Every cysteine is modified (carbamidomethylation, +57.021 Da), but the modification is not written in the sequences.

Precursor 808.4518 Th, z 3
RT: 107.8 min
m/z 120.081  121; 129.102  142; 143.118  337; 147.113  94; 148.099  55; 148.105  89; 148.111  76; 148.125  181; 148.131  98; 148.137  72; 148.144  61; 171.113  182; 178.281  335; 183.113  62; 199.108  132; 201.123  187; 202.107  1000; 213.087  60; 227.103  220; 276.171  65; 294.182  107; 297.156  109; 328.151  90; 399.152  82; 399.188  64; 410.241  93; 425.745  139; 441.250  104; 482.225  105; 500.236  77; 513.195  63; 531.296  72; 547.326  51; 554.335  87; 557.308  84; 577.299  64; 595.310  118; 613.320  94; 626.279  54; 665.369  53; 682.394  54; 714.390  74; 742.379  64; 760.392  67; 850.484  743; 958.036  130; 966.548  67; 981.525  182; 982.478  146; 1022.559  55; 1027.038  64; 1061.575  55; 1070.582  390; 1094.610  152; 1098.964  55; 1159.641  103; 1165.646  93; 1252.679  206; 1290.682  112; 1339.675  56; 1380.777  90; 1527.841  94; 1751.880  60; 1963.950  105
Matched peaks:
147.113 → y1 +K
294.182 → y2 +F
441.250 → y3 +F
554.335 → y4 +L
682.394 → y5 +Q
850.484 → y7 +PA
425.745 → y7++
981.525 → y8 +M
1094.610 → y9 +L
1165.646 → y10 +A
1252.679 → y11 +S
1380.777 → y12 +K
1527.841 → y13 +F
1070.582 → y19++
171.113 → b2 +GI
665.369 → b13++
129.102 → y1-H2O
276.171 → y2-H2O
1061.575 → y19-H2O++
143.118 → a2
297.156 → internal PAQ
328.151 → internal PET
399.188 → internal PETA
410.241 → internal PAQL
500.236 → internal PETAT
557.308 → internal PAQLF
613.320 → internal PETATL
120.081 → imm(F)
Potential peptides:
1) GIIPETATLFKSALMPAQLFFK [99%]
PTMs: none | Calculated mass: 2422.3334 Da | Mass error: +0.1 ppm | Matched intensity: 48% | Protein's organism: Homo sapiens | Order taken from the database: G1-I2, P4-L9, P16-A17

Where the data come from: The sample was obtained from Homo sapiens. The study maps where GTP-bound Rab5a binds the human VPS34 lipid kinase complex II, using a Rab5a mutant carrying the crosslinking unnatural amino acid BrCO6K at position 84. Purified VPS34 alone or complex II was incubated with Rab5a-GTP-BrCO6K. The crosslinked gel band near 126 kDa from each reaction was analysed by LC-MS/MS to identify crosslinked residues. Sample details: material: SDS-PAGE gel band of crosslinked product (~126 kDa); treatment: crosslinking with Rab5a(Q79L)-GTP carrying BrCO6K at position 84; crosslinking partner: VPS34 complex II. Protease for the digest: trypsin. Spectrometer: Orbitrap Fusion Lumos.